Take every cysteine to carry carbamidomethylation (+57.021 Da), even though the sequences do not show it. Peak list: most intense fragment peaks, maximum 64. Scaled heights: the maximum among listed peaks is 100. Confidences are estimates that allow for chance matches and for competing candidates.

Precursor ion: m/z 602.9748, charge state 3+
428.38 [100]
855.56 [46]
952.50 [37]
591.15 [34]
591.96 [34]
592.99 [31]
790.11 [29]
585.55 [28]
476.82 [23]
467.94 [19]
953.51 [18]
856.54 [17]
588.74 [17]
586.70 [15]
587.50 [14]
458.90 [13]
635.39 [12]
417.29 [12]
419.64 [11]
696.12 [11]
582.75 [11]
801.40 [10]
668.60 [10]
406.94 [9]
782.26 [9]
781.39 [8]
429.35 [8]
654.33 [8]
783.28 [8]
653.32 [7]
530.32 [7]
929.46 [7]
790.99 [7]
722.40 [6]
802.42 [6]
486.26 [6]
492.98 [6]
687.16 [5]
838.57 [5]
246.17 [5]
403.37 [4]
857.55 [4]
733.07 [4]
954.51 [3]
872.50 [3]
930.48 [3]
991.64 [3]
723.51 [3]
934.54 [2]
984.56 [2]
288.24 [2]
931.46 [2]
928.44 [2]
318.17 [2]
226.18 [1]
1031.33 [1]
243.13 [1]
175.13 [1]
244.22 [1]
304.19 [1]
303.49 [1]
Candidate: NKQTYSTEPNNLK[Carbamyl]AR
Confidence in the match: fairly confident
Mods: carbamylation on K13
Elemental formula: C75H123N25O27
Intensity explained: 50%
Cleavages seen: 10 of 14
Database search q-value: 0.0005
Order not fixed by the main ion series: N1-T4, P9-N10
Fragment matches:
428.38 [100] = y7 2+
855.56 [46] = y7
952.50 [37] = b8
591.15 [34] = ?
591.96 [34] = ?
592.99 [31] = ?
790.11 [29] = ?
585.55 [28] = ?
476.82 [23] = b8 2+
467.94 [19] = b8-H2O 2+
953.51 [18] = b8 iso1
856.54 [17] = y7 iso1
588.74 [17] = ?
586.70 [15] = ?
587.50 [14] = ?
458.90 [13] = ?
635.39 [12] = b5
417.29 [12] = y3
419.64 [11] = ?
696.12 [11] = b12 2+
582.75 [11] = b10 2+
801.40 [10] = ?
668.60 [10] = y11 2+
406.94 [9] = ?
782.26 [9] = ?
781.39 [8] = b13 2+
429.35 [8] = ?
654.33 [8] = ?
783.28 [8] = ?
653.32 [7] = ?
530.32 [7] = y4
929.46 [7] = ?
790.99 [7] = ?
722.40 [6] = b6
802.42 [6] = ?
486.26 [6] = ?
492.98 [6] = y8 2+
687.16 [5] = ?
838.57 [5] = ?
246.17 [5] = y2
403.37 [4] = b7-H2O 2+
857.55 [4] = ?
733.07 [4] = ?
954.51 [3] = ?
872.50 [3] = ?
930.48 [3] = ?
991.64 [3] = ?
723.51 [3] = b6 iso1
934.54 [2] = b8-H2O
984.56 [2] = y8
288.24 [2] = ?
931.46 [2] = ?
928.44 [2] = ?
318.17 [2] = ?
226.18 [1] = ?
1031.33 [1] = ?
243.13 [1] = ?
175.13 [1] = y1
244.22 [1] = ?
304.19 [1] = ?
303.49 [1] = ?

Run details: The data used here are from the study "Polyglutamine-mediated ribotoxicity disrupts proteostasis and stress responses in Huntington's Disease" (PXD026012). Species in the dataset: Homo sapiens and Mus musculus. The sample: method: CID, ion trap MS/MS peak list (MaxQuant). Digest: trypsin. MS2 resolution: low (0.5 m/z tolerance).